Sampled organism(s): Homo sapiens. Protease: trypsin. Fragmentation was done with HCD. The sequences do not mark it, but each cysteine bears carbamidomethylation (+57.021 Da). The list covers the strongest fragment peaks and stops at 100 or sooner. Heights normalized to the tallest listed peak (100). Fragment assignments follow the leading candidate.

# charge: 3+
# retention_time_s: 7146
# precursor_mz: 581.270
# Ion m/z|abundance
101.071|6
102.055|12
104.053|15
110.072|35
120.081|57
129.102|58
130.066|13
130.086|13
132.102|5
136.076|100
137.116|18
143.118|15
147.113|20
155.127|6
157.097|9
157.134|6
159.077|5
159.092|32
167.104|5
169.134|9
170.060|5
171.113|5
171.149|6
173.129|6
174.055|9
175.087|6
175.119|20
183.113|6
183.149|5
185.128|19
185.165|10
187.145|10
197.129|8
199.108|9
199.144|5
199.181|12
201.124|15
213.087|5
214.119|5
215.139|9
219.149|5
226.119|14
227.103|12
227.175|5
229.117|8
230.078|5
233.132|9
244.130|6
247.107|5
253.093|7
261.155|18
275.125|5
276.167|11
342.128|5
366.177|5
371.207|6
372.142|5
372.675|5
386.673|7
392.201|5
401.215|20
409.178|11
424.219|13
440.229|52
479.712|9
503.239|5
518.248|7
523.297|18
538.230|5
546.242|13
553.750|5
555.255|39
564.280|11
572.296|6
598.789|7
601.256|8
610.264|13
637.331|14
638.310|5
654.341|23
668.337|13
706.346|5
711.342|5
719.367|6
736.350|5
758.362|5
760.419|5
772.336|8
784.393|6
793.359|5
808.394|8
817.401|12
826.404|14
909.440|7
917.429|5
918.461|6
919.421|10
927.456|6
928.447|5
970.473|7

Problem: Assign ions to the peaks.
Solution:
147.113,y1 +K
261.155,y2 +N
424.219,y3 +Y
637.331,y5 +NV
784.393,y6 +F
970.473,y7 +W
598.789,y9 2+ +PE
793.359,y12 2+ +DHH
157.097,b1 +[+43.0058]-L
409.178,b3 +DH
546.242,b4 +H
772.336,b6 +PE
386.673,b6 2+
479.712,b7 2+ +W
610.264,b9 2+ +FN
130.086,y1-NH3
601.256,b9-H2O 2+
129.102,a1
244.130,a2
518.248,a4
199.108,internal PE-CO
214.119,internal NV
227.103,internal PE
253.093,internal DH
275.125,internal HH
102.055,imm. E
110.072,imm. H
120.081,imm. F
136.076,imm. Y
159.092,imm. W

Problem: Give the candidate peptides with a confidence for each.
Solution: [+43.0058]-LDHHPEWFNVYNK (90%)

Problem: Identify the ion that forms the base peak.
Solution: The signal at m/z 136.076 corresponds to imm. Y, namely the immonium ion of tyrosine.

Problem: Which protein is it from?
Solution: Pterin-4-alpha-carbinolamine dehydratase (PCBD1, P61457), residues 60 to 72.

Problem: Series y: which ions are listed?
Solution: y1, y2, y3, y5, y6, y7, y9 and y12.

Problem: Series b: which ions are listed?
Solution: b1, b3, b4, b6, b7 and b9.